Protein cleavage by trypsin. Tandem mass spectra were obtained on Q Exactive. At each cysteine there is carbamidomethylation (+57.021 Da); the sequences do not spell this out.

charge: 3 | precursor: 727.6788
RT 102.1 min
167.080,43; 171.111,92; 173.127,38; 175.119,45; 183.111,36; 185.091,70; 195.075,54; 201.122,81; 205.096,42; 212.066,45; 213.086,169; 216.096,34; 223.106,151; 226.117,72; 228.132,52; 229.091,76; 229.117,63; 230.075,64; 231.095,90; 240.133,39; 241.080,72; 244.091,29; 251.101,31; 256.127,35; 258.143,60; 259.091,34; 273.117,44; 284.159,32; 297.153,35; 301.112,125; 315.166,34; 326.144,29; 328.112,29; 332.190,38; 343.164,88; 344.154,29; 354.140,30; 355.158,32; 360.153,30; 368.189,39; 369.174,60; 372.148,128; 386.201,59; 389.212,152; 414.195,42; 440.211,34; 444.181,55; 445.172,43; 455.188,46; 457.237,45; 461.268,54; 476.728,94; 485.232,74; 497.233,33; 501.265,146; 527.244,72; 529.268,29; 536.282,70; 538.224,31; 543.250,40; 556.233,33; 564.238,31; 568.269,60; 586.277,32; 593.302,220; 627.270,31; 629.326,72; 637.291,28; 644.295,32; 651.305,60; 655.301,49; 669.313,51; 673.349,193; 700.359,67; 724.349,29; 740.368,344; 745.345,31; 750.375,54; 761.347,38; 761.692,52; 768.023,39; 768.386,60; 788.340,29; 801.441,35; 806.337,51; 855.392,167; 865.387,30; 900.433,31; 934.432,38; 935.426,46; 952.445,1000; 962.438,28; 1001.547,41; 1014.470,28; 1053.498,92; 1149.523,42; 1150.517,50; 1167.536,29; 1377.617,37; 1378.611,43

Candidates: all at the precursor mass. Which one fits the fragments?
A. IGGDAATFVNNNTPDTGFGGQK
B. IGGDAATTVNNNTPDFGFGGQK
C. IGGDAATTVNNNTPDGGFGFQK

(B)
Matches among the b and y ions: 11 for A, 20 for B and 16 for C.

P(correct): 0.99
Peak identities:
b2	171.111
internal-TV-CO	173.127
internal-TV-H2O	183.111
internal-PD-CO	185.091
internal-TV	201.122
internal-FG	205.096
internal-PD	213.086
internal-NT	216.096
b3	228.132
internal-NN	229.091
internal-GGD	230.075
internal-GDA	244.091
y2-NH3	258.143
y6++	297.153
internal-GGDA	301.112
y3-NH3	315.166
y3	332.190
b4	343.164
internal-PDF	360.153
a5	386.201
y4	389.212
b5	414.195
internal-NNNT	444.181
a6	457.237
y9++	476.728
b6	485.232
y10++	527.244
y5	536.282
internal-PDFGF	564.238
b7-H2O	568.269
b7	586.277
y6	593.302
b8-H2O	669.313
y7	740.368
b9-H2O	768.386
y8	855.392
b10	900.433
y9-H2O	934.432
y9-NH3	935.426
y9	952.445
b11	1014.470
y10	1053.498
y11-H2O	1149.523
y11-NH3	1150.517
y11	1167.536
y13-H2O	1377.617
y13-H2O isotope	1378.611